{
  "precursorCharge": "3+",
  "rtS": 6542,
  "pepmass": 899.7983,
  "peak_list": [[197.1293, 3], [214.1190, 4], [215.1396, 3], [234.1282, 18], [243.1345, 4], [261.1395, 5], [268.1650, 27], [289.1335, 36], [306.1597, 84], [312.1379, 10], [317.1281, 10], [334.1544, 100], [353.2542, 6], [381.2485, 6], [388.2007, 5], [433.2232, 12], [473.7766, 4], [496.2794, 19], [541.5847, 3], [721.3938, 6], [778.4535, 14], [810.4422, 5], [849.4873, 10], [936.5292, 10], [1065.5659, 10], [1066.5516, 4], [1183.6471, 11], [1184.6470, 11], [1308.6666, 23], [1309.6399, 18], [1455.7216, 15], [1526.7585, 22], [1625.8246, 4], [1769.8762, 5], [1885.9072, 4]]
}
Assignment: WFVPGLLDGSVAFGGEESAGASFLRK
Match probability: 0.90
Modifications: none | Elemental formula: C125H185N31O36 | Monoisotopic mass: 2696.3599 Da | Error: +4.9 ppm | Backbone bonds with an ion: 10 of 25 | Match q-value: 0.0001 | Measured neutral mass: 2696.373 Da
Annotation: 778.45 [y7] | 849.49 [y8] | 936.53 [y9] | 1065.57 [y10] | 1455.72 [y14] | 1526.76 [y15] | 1625.82 [y16] | 1769.88 [y18] | 334.15 [b2] | 433.22 [b3] | 306.16 [a2] | 197.13 [internal-VP] | 268.17 [internal-PGL] | 381.25 [internal-PGLL] | 496.28 [internal-PGLLD]

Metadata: The sample under study is from Microbacterium sp. Conditions of this sample: strain: HG3. Peptides were generated by digestion with trypsin. The measurements were made on Q Exactive HF.